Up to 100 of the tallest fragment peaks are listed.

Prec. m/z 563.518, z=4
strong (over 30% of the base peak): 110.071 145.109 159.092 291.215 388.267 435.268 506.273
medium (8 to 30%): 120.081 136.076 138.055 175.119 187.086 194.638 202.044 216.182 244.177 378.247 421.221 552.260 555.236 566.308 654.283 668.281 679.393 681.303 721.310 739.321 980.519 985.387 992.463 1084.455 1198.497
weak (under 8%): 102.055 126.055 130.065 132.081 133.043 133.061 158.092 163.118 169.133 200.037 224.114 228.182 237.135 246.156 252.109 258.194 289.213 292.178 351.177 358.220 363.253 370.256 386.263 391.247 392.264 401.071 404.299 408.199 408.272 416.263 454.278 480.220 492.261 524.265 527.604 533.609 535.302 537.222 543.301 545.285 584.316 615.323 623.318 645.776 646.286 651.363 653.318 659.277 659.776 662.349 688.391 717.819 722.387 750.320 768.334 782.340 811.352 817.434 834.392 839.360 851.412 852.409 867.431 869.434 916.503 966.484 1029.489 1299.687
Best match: [iTRAQ4plex]-FEMESC[Carbamidomethyl]GVNHVEGGWPK[iTRAQ4plex]
Est. probability: 0.99
Molecular formula: C93[13C]6H147N25[15N]2O29S2 | Theoretical neutral mass: 2250.0441 Da | Cleavages seen: 15 of 16 | Source protein: Dynein axonemal intermediate chain 2 (Dnai2, A2AC93) | Residues: 67-83 | Species: Mus musculus
Peak annotations: 102.055 [imm(E)]; 110.071 [imm(H)]; 120.081 [imm(F)]; 133.043 [imm(C(cam))]; 145.109 [cleaved tag]; 159.092 [imm(W)]; 194.638 [y_2++]; 224.114 [internal-NH-CO]; 237.135 [internal-HV]; 252.109 [internal-NH]; 291.215 [y_1+]; 292.178 [b_1+]; 351.177 [internal-VNH]; 370.256 [y_2-H2O+]; 388.267 [y_2+]; 408.199 [internal-GVNH]; 421.221 [b_2+]; 480.220 [internal-NHVE]; 552.260 [b_3+]; 659.277 [b_10-H2O++]; 659.776 [b_10-NH3++]; 662.349 [y_11++]; 668.281 [b_10++]; 681.303 [b_4+]; 688.391 [y_5+]; 717.819 [b_11++]; 750.320 [b_5-H2O+]; 768.334 [b_5+]; 782.340 [b_12++]; 817.434 [y_6+]; 839.360 [b_14++]; 916.503 [y_7+]; 985.387 [b_7+]; 1084.455 [b_8+]; 1198.497 [b_9+]

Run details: Derived from Mus musculus. Protease used: trypsin. Acquisition instrument: Q Exactive.